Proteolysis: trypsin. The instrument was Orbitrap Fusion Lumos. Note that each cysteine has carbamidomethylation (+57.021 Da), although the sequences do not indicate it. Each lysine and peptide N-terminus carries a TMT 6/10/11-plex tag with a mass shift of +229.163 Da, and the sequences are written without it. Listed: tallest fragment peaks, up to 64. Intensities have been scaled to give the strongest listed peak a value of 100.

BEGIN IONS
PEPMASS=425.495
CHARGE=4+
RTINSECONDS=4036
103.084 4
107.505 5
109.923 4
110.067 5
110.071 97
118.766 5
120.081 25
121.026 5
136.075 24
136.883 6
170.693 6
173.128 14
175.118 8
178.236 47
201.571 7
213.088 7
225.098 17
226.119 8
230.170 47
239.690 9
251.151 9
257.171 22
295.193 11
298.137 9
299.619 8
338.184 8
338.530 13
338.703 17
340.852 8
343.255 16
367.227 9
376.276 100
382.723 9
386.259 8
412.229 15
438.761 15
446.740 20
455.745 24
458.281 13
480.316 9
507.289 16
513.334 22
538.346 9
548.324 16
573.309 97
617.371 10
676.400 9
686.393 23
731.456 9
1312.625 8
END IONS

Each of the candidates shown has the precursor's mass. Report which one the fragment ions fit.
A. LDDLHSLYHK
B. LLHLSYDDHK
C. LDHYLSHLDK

LDDLHSLYHK, option A.

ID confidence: 99%
Peak labels:
y1	376.276
y2	513.334
y2++	257.171
y3	676.400
y3++	338.703
y5++	438.761
y6++	507.289
y6+++	338.530
b1	343.255
b2	458.281
b3	573.309
b4	686.393
b5++	412.229
b6++	455.745
b6-H2O++	446.740
int(HS)	225.098
int(LH)	251.151
int(LHS)	338.184
immonium H	110.071
immonium Y	136.075
tag ion	230.170